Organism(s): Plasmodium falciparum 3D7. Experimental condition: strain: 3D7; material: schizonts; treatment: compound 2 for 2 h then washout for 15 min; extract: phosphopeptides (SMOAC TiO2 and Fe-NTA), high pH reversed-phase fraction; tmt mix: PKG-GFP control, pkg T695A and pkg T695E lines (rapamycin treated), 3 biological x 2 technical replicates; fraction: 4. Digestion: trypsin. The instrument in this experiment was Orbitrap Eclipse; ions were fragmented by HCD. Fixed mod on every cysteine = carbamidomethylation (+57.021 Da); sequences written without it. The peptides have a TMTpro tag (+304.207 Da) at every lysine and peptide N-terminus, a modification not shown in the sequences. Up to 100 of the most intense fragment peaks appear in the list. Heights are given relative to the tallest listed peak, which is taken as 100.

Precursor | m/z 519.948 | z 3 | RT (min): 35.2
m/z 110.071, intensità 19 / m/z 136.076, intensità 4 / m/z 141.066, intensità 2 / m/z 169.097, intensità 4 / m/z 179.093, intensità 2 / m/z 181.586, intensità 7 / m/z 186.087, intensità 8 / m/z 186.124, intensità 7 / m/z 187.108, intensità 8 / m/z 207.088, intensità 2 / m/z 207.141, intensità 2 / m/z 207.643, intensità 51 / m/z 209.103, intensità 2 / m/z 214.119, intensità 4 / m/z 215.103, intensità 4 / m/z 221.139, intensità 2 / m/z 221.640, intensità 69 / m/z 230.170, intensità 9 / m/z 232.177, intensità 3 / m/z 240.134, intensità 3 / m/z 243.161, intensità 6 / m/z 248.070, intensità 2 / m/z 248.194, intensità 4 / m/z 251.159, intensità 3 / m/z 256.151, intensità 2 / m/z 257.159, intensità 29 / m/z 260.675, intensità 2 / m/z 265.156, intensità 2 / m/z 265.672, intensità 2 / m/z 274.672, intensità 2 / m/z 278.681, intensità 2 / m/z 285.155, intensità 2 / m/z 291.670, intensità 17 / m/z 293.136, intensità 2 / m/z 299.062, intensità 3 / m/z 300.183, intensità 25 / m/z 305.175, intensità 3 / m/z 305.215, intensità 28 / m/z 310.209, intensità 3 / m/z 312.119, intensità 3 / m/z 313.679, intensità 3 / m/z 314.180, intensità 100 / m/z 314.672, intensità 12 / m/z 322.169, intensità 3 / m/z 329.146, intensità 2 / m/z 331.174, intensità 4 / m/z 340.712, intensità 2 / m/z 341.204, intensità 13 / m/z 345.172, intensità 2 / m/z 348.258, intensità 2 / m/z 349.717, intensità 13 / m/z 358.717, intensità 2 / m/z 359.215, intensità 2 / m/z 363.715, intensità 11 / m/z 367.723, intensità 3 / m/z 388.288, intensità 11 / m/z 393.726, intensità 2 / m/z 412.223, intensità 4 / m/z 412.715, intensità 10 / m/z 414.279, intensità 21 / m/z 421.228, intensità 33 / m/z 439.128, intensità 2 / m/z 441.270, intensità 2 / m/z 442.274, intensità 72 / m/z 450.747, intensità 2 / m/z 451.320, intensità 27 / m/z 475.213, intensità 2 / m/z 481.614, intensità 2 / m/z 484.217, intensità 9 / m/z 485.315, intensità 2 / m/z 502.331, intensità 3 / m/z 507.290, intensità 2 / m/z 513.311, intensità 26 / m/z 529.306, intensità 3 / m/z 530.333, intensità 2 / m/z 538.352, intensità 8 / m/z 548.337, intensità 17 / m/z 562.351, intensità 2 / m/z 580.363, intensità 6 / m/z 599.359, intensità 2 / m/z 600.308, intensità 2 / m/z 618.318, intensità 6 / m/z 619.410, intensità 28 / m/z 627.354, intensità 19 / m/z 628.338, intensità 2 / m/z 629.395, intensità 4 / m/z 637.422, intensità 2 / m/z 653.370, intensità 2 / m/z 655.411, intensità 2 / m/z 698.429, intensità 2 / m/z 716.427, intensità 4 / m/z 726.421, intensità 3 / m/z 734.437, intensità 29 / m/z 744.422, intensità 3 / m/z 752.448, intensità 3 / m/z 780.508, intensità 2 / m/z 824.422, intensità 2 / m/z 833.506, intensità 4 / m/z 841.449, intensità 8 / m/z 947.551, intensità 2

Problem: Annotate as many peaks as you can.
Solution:
ion	m/z
y1	451.320
y2	618.318
b1	442.274
b1^2+	221.640
b2	513.311
b2^2+	257.159
b3	627.354
b3^2+	314.180
b4	726.421
b4^2+	363.715
b5	841.449
b5^2+	421.228
y2-H2O	600.308
y2-H3PO4^2+	260.675
y3-H3PO4	619.410
y3-H3PO4^2+	310.209
y4-H3PO4	734.437
y4-H3PO4^2+	367.723
y5-H3PO4	833.506
y6-H3PO4	947.551
b3-H2O^2+	305.175
b5-NH3	824.422
b5-H2O^2+	412.223
b5-NH3^2+	412.715
a1	414.279
a2	485.315
a3	599.359
a4	698.429
int AN	186.087
int NV-CO	186.124
int VD-CO	187.108
int NV	214.119
int VD	215.103
int ANV	285.155
int NVD	329.146
imm H	110.071
tag ion	305.215

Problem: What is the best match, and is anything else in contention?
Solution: HANVDVS[Phospho]K (confidence 0.99)

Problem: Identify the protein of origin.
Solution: Chromodomain-helicase-DNA-binding protein 1 homolog, putative (PF3D7_1023900, Q8IJG6), residues 2734 to 2741.

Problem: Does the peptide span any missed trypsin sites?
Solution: No site was missed.

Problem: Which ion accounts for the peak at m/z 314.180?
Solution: Peak at m/z 314.180, assigned b3^2+: the first 3 residues (HAN), charge 2+.